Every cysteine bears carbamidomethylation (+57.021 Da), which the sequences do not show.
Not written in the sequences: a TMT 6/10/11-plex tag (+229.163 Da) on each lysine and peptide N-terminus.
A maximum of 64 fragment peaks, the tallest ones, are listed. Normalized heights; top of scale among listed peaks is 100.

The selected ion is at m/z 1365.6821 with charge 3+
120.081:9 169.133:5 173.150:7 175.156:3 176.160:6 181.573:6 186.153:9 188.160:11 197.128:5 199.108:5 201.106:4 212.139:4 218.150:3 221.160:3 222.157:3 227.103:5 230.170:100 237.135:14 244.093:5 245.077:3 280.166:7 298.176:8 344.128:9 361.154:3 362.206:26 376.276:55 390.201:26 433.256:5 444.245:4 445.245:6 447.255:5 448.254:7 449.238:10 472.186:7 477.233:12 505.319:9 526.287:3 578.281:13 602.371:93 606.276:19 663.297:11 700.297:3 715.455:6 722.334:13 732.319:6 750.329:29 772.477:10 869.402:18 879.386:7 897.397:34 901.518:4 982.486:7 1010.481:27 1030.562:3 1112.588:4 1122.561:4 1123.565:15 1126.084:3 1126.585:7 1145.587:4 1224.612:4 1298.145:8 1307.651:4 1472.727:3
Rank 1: CSEGSFLLTTFPRPVTVEPMDQLDDEEGLPEK [99%]
Formula: C174[13C]8H286N40[15N]2O60S2; Mass error: -0.6 ppm; Share of listed intensity explained: 85%; Bonds covered: 19 of 31; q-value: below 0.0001; Protein match: Non-POU domain-containing octamer-binding protein (Nono, Q99K48); Organism: Mus musculus; Order not fixed by the main ion series: T10-F11, P12-E18, P19-D24
Marked peaks:
- 230.170: cleaved tag
- 602.371: y3
- 376.276: y1
- 897.397: b6
- 750.329: b5
- 1010.481: b7
- 390.201: b1
- 362.206: a1
- 606.276: b3
- 869.402: a6
- 1123.565: b8
- 578.281: a3
- 722.334: a5
- 477.233: b2
- 663.297: b4
- 772.477: y5
- 449.238: a2
- 120.081: Imm-F
- 344.128: int PMD
- 505.319: y2
- 298.176: int PVT
- 1126.585: b18^2 M+1
- 472.186: int PMDQ
- 982.486: a7
- 280.166: int PVT-H2O
- 879.386: b6-H2O
- 732.319: b5-H2O
- 715.455: y4
- 197.128: int PV
- 199.108: int EP-CO
- 169.133: int PV-CO
- 244.093: int DQ
- 227.103: int EP
- 1224.612: b9
- 1307.651: b10-H2O
- 901.518: y6
- 1145.587: y8
- 1126.084: b18^2
- 245.077: int DE
- 700.297: int PMDQLD
- 1030.562: y7
- 1472.727: b11
- 526.287: int PVTVE

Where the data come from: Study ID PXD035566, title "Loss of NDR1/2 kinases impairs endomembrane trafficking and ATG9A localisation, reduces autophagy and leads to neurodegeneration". Sample source (organism): Mus musculus. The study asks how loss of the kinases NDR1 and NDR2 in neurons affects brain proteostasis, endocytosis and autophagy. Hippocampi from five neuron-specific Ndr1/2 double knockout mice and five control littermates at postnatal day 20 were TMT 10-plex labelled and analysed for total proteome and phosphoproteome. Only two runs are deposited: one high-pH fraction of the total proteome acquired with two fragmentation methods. Sample conditions: strain: C57BL/6J background; material: hippocampus; time: postnatal day 20; extract: total proteome (phospho-enrichment flow-through), high-pH reversed-phase fraction; tmt mix: 5 control and 5 Ndr1/2 double knockout hippocampi; fraction: high-pH fraction 4. Proteins were cut into peptides with trypsin. Run on Orbitrap Eclipse, fragmented with HCD.